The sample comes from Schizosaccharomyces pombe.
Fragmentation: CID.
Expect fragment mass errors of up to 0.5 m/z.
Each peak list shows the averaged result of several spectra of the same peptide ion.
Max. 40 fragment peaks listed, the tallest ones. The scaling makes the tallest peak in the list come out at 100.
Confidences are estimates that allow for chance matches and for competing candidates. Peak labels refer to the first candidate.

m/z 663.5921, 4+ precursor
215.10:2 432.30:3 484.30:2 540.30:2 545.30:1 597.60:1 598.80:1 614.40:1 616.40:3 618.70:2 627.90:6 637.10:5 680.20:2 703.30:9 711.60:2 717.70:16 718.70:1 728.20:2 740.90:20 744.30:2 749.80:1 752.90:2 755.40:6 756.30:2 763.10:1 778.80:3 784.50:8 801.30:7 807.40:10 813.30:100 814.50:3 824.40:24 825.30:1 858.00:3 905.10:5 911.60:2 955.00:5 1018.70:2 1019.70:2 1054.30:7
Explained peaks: y3 at 432.30; y9++ at 540.30; y5 at 616.40; b20+++ at 703.30; y19+++ at 717.70; b21+++ at 740.90; y20+++ at 755.40; y21+++ or b8-NH3 at 784.50; b8 at 801.30; y22-H2O+++ at 807.40; y22+++ at 813.30; b23+++ at 824.40; b17++ at 905.10; b20++ at 1054.30
Plausible peptides:
* DVSSIIVSHDSGFLDHVVQAIIHY (99%)
Modifications: none; Share of listed intensity explained: 79%